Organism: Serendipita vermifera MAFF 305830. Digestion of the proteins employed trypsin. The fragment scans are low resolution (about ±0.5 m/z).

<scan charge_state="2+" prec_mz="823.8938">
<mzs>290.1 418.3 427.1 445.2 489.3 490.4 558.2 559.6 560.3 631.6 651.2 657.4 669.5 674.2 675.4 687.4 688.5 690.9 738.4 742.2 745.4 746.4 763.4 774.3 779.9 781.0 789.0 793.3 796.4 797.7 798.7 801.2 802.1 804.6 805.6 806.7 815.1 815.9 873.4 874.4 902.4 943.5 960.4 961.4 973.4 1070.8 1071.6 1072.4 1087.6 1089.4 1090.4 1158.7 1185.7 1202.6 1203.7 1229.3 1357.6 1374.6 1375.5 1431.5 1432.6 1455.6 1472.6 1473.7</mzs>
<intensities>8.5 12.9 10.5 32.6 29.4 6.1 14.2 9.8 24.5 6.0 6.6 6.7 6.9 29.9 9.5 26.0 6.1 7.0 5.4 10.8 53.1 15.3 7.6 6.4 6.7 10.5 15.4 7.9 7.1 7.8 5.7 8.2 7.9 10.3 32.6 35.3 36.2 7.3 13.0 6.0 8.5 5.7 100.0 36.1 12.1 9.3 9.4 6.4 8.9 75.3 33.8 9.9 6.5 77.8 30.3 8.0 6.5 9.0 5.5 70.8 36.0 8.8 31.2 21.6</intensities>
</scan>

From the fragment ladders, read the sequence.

The precursor ion (m/z 823.8938, charge 2+) has a neutral mass of 1645.773 Da.

y-ion ladder, read starting at the C-terminus, from H2O plus a proton (19.018):
y2 290.1: +271.1 = a mass that would fit D + R
y3 418.3: +128.2 = K/Q
y4 489.3: +71.0 = A
y5 560.3: +71.0 = A
y6 674.2: +113.9 = N
y7 745.4: +71.2 = A
y8 873.4: +128.0 = K/Q
y9 960.4: +87.0 = S
y10 1089.4: +129.0 = E
y11 1202.6: +113.2 = L/I
y13 1374.6: +172.0 = a mass that would fit A + T, or D + G
y14 1431.5: +56.9 = G
The gap from the last y ion to the whole peptide (MH+) is 215.3, which corresponds to a mass that would fit K/Q + S, or N + T

b ladder, read from the N-terminal end, beginning with a proton (1.007):
b? 445.2: +444.2 = an unread stretch
b? 558.2: +113.0 = L/I
b? 687.4: +129.2 = E
b? 774.3: +86.9 = S
b? 902.4: +128.1 = K/Q
b? 973.4: +71.0 = A
b? 1087.6: +114.2 = N
b? 1472.6: +385.0 = an unread stretch
Whole peptide (MH+, less water) minus the last b ion: 156.2 = R

Across the two ladders, b 1472.6 to the complement of y 290.1: 114.9 = D

Combined: [215.3]G[172.0]LES(K/Q)ANAA(K/Q)DR. These steps give only the mass of each gap. Read L as L or I.

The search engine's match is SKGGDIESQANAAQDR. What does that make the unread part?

The gap of 215.3 is SK, calculated 215.127.
The gap of 172.0 is GD, calculated 172.048.
The peptide's calculated mass is 1645.766 Da.

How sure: 99%
Peaks accounted for:
- y9, 960.4
- y11, 1202.6
- y10, 1089.4
- y14, 1431.5
- y7, 745.4
- prec-18^2+, 815.1
- y9 M+1, 961.4
- y14 M+1, 1432.6
- y10 M+1, 1090.4
- b5, 445.2
- b15, 1472.6
- y11 M+1, 1203.7
- y6, 674.2
- y4, 489.3
- b7, 687.4
- y5, 560.3
- b15 M+1, 1473.7
- y7 M+1, 746.4
- b6, 558.2
- y8, 873.4
- y3, 418.3
- b10, 973.4
- b5-18, 427.1
- y13, 1374.6
- b11, 1087.6
- b15-17, 1455.6
- y2, 290.1
- b9, 902.4
- b8, 774.3
- b7 M+1, 688.5
- y4 M+1, 490.4
- y9-17, 943.5
- y13 M+1, 1375.5